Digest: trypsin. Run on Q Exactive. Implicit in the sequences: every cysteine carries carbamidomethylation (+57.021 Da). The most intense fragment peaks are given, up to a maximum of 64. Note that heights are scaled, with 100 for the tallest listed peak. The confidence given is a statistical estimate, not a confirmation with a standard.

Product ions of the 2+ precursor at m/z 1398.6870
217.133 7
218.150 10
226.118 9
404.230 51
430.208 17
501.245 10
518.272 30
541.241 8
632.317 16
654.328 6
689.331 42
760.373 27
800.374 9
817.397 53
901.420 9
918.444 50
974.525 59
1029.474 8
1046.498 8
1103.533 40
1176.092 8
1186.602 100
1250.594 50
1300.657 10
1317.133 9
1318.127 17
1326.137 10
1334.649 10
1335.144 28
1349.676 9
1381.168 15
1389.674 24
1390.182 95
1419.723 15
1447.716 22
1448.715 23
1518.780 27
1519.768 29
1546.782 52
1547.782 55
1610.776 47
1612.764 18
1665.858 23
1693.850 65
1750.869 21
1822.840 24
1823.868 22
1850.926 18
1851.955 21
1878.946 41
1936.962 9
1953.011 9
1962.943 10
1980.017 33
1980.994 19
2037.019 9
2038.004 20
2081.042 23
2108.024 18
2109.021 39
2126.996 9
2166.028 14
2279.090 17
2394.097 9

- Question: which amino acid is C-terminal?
  Lysine (K).

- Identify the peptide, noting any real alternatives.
  AGPFGQLFRPDNFIFGQSGAGNNWAK
Conf.: very high

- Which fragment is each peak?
  218.15 [y2] | 226.12 [b3] | 404.23 [y3] | 430.21 [b5] | 501.25 [y4-NH3] | 518.27 [y4] | 541.24 [b6-NH3] | 632.32 [y5] | 654.33 [b7-NH3] | 689.33 [y6] | 760.37 [y7] | 800.37 [y8-NH3] | 817.40 [y8] | 974.53 [b9] | 1186.60 [b11] | 1300.66 [b12] | 1317.13 [b25-NH3++] | 1326.14 [y24-NH3++] | 1334.65 [y24++] | 1335.14 [y24++ iso1] | 1349.68 [y13] | 1389.67 [precursor-H2O++] | 1390.18 [precursor-NH3++] | 1419.72 [a13] | 1447.72 [b13] | 1448.72 [b13 iso1] | 1610.78 [y15] | 1822.84 [y17] | 1962.94 [b18-NH3] | 2037.02 [b19] | 2108.02 [b20] | 2109.02 [y19-NH3] | 2279.09 [b22]

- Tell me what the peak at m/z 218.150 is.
  The ion at m/z 218.150 is y2, corresponding to the last 2 residues (AK), charge 1+.